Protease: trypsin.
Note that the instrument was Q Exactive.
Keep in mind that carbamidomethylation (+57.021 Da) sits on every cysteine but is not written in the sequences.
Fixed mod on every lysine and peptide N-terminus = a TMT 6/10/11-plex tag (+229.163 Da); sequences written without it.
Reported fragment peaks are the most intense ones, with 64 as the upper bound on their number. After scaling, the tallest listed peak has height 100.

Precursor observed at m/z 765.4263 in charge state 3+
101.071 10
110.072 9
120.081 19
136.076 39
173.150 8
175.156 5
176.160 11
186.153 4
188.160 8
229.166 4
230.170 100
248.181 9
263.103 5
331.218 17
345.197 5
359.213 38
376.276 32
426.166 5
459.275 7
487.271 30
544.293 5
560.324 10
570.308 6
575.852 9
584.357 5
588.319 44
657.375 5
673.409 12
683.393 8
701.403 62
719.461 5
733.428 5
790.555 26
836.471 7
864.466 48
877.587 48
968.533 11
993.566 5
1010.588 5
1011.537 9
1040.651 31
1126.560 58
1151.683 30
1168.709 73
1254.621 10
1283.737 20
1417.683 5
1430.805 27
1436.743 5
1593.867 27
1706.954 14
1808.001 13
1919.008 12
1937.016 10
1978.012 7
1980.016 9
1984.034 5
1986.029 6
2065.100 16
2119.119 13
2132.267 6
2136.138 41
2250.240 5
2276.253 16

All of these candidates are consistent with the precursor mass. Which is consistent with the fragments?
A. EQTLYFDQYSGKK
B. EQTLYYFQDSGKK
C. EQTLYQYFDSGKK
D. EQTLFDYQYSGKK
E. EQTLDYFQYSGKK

Option A: EQTLYFDQYSGKK. The counts of b and y ions that match are 21 for A, 15 for B, 15 for C, 17 for D and 17 for E.

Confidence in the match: 99%
Labelled peaks:
| m/z | ion |
|---|---|
| 101.071 | imm(Q) |
| 120.081 | imm(F) |
| 136.076 | imm(Y) |
| 230.170 | intact tag |
| 263.103 | int FD |
| 331.218 | a1 |
| 359.213 | b1 |
| 376.276 | y1 |
| 426.166 | int YFD |
| 459.275 | a2 |
| 487.271 | b2 |
| 560.324 | a3 |
| 570.308 | b3-H2O |
| 575.852 | y6-H2O++ |
| 588.319 | b3 |
| 673.409 | a4 |
| 683.393 | b4-H2O |
| 701.403 | b4 |
| 790.555 | y3 |
| 836.471 | a5 |
| 864.466 | b5 |
| 877.587 | y4 |
| 968.533 | y12++ |
| 1011.537 | b6 |
| 1040.651 | y5 |
| 1126.560 | b7 |
| 1151.683 | y6-NH3 |
| 1168.709 | y6 |
| 1254.621 | b8 |
| 1283.737 | y7 |
| 1417.683 | b9 |
| 1430.805 | y8 |
| 1593.867 | y9 |
| 1706.954 | y10 |
| 1808.001 | y11 |
| 1919.008 | b12 |